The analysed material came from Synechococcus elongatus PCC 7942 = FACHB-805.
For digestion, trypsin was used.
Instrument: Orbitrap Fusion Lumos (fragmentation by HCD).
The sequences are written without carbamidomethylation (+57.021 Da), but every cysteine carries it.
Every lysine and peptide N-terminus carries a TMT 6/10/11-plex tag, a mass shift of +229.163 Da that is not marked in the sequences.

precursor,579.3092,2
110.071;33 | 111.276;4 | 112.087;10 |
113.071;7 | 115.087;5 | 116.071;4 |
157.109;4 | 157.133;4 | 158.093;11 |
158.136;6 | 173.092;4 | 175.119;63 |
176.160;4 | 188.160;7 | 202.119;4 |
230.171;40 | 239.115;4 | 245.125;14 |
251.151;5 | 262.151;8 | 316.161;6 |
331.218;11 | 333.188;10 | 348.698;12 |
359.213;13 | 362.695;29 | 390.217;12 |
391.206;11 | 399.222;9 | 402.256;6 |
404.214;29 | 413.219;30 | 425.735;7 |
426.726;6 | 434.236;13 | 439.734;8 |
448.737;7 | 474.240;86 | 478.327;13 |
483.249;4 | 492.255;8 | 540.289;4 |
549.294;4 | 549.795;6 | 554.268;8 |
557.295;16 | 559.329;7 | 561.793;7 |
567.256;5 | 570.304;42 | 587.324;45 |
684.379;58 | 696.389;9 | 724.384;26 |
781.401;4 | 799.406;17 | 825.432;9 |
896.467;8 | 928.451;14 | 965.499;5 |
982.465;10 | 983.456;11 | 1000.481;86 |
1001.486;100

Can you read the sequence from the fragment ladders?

Precursor m/z 579.3092 at 2+ works out to 1156.604 Da neutral mass.

Take water plus a proton (19.018) as the start and read the y series from the C-terminus:
y1 175.119: +156.101 = R
y2 262.151: +87.032 = S
y3 333.188: +71.037 = A
y4 434.236: +101.048 = T
y6 684.379: +250.143 = possibly H + L/I (order not shown)
y7 799.406: +115.027 = D
From: last y ion; to: whole peptide (MH+); difference: 358.21 = E with the terminal +229.16

The b ions, taken from the N-terminus, build up from a proton (1.007):
b1 359.213: +358.206 = E with the terminal +229.16
b2 474.240: +115.027 = D
b3 587.324: +113.084 = L/I
b4 724.384: +137.060 = H
b5 825.432: +101.048 = T
b6 896.467: +71.035 = A
Whole peptide (MH+, less water) minus the last b ion: 243.13 = possibly R + S (order not shown)

Calculated mass 1156.604 Da; matched peptide EDLHTASR. These steps cannot tell L from I.

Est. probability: 99%
Peak identities:
b2 474.240
y1 175.119
y6 684.379
b3 587.324
p-H2O++ 570.304
cleaved tag 230.171
H immonium 110.071
b5++ 413.219
b4++ 362.695
b5-H2O++ 404.214
b4 724.384
y7 799.406
y2-NH3 245.125
b1 359.213
y4 434.236
a1 331.218
y1-NH3 158.093
y7-H2O++ 391.206
R-NH3 immonium 112.087
y3 333.188
a4 696.389
b5 825.432
y5-NH3 554.268
b7++ 492.255
y2 262.151
b6-H2O++ 439.734
b6 896.467
a3 559.329
b6++ 448.737
y3-NH3 316.161
int(LH) 251.151
y1-H2O 157.109
b7-H2O++ 483.249
y7-H2O 781.401
int(TA) 173.092
int(HT) 239.115